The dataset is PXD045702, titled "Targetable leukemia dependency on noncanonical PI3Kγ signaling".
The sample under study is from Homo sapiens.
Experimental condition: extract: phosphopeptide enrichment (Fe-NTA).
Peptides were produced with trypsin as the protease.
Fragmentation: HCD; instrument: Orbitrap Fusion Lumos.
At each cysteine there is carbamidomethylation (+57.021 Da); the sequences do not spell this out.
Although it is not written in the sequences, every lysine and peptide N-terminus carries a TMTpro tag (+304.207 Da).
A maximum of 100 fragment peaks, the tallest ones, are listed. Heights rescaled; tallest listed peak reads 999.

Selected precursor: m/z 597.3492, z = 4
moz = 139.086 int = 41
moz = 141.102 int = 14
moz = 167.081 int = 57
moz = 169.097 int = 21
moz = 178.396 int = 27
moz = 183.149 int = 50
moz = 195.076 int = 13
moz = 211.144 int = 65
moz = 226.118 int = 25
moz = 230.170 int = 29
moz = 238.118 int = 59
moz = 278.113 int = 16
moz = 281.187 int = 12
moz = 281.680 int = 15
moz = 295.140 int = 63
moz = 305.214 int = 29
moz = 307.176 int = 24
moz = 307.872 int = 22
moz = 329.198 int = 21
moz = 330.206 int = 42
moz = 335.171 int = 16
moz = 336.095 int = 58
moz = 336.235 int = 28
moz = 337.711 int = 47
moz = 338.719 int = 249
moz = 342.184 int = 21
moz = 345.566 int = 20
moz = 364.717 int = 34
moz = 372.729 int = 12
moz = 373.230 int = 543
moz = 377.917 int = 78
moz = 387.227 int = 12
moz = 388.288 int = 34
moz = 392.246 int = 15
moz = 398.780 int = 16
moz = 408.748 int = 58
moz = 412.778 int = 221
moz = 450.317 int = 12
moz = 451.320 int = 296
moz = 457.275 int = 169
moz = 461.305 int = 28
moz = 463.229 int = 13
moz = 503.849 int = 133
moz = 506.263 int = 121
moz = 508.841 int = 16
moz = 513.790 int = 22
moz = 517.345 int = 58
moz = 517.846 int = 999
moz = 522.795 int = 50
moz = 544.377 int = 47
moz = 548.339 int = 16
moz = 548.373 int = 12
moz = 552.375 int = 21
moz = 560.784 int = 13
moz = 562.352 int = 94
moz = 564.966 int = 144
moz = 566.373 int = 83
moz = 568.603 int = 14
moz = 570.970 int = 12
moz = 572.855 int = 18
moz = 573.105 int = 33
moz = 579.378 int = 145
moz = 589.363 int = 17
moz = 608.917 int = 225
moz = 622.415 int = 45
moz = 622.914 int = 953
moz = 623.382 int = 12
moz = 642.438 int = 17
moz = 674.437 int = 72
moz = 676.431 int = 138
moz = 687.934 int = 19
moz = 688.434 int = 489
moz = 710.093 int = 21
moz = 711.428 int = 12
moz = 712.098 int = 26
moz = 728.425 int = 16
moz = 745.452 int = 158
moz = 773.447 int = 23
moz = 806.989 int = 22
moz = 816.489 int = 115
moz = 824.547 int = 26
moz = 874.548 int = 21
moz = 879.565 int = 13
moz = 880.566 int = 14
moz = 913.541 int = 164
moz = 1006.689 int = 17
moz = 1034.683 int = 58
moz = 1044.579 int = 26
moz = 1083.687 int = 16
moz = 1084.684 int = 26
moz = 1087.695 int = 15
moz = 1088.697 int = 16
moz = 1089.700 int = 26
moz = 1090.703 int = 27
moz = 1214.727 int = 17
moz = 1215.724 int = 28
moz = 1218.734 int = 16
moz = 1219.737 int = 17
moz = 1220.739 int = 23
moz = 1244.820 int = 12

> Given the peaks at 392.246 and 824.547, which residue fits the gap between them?
Measured gap 432.301 versus residue mass 432.302: a match to lysine (K) with a TMTpro tag.

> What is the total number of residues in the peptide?
Residue count: 13.

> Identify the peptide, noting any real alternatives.
SKPIPIMPAS[Phospho]PQK
How sure: confident
Other contenders: none in contention

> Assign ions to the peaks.
141.102 [int(PA-CO)], 169.097 [int(PA)], 183.149 [int(PI-CO)], 211.144 [int(PI)], 226.118 [int(PQ)], 281.680 [y2-NH3++], 305.214 [whole tag], 330.206 [y3-NH3++], 336.095 [int(PAS[Phospho])], 338.719 [y3++], 342.184 [int(PIM)], 373.230 [y4-H3PO4++], 392.246 [b1+], 408.748 [y5-H3PO4++], 412.778 [b2++], 451.320 [y1+], 457.275 [y6-H3PO4++], 461.305 [b3++], 506.263 [y6++], 508.841 [b4-H2O++], 517.846 [b4++], 522.795 [y7-H3PO4++], 562.352 [y2-NH3+], 566.373 [b5++], 572.855 [precursor-H3PO4++++], 573.105 [precursor-H3PO4++++ 13C], 579.378 [y2+], 622.914 [b6++], 676.431 [y3+], 688.434 [b7++], 745.452 [y4-H3PO4+], 806.989 [b10-H3PO4++], 816.489 [y5-H3PO4+], 824.547 [b2+], 913.541 [y6-H3PO4+], 1006.689 [a4+], 1034.683 [b4+], 1044.579 [y7-H3PO4+], 1244.820 [b6+]

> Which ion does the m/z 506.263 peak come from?
It is y6++ at m/z 506.263: the last 6 residues (PASPQK), charge 2+.

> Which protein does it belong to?
Dynamin-1-like protein (DNM1L, O00429), residues 607 to 619.

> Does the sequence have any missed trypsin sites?
No missed cleavages.

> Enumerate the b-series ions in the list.
b1, b2, b3, b4, b5, b6 and b7.